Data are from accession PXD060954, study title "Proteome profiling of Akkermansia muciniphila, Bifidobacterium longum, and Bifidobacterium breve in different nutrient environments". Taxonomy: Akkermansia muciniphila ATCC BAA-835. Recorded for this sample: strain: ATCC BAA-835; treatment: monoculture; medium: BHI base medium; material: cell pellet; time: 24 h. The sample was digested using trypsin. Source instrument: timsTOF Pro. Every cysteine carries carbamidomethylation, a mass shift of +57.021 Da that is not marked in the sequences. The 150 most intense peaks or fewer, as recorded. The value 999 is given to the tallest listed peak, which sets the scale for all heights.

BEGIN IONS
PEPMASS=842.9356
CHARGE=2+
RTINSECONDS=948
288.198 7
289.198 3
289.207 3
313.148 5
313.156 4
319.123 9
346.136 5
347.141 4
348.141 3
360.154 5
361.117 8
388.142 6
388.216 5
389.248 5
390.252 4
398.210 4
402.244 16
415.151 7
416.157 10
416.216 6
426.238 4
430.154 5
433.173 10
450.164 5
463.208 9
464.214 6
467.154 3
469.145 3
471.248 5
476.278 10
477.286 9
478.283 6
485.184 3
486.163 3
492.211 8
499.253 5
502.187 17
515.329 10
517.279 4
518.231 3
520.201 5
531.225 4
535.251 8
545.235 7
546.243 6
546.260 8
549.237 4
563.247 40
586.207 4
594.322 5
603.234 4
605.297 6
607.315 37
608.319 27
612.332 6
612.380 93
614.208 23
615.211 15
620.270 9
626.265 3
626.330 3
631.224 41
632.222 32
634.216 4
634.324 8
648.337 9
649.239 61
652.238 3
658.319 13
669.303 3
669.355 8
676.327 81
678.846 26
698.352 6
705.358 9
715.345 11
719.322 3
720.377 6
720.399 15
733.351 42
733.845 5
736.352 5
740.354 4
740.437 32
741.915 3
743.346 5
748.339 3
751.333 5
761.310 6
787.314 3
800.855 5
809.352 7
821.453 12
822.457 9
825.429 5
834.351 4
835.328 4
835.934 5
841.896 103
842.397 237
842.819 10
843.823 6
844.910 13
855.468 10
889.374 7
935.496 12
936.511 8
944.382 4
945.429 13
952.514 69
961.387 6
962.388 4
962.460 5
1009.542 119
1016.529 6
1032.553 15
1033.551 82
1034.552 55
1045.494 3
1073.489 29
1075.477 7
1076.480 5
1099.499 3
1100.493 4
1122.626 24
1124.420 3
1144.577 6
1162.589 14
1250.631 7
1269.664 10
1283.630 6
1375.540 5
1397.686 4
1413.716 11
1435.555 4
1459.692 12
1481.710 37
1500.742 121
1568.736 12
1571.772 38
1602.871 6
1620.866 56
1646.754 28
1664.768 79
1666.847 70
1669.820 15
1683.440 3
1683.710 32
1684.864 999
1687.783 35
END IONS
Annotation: y2 = 288.198 | a5 = 388.216 | y3 = 402.244 | b5 = 416.216 | y4 = 515.329 | a6 = 535.251 | b6-H2O = 545.235 | b6 = 563.247 | b7-CH4SO = 612.332 | y5 = 612.380 | y11-H2O++ = 626.330 | a7 = 648.337 | b7-H2O = 658.319 | b8-CH4SO = 669.355 | b7 = 676.327 | y12++ = 678.846 | y13-H2O++ = 698.352 | a8 = 705.358 | b8-H2O = 715.345 | b8 = 733.351 | y6 = 740.437 | y7 = 855.468 | y8-NH3 = 935.496 | b10 = 945.429 | y8 = 952.514 | y9 = 1009.542 | a11 = 1045.494 | b11 = 1073.489 | y10 = 1122.626 | y11 = 1269.664 | b13 = 1283.630 | y13 = 1413.716 | y14 = 1500.742 | y15 = 1571.772 | parent = 1684.864
Best hit: IASGSM[Oxidation]LGPDQPINLR 99%
Modified residues: oxidation on M6
Error: -2.8 ppm
Bond coverage: 14 of 15
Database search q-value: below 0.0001
Observed mass: 1683.857 Da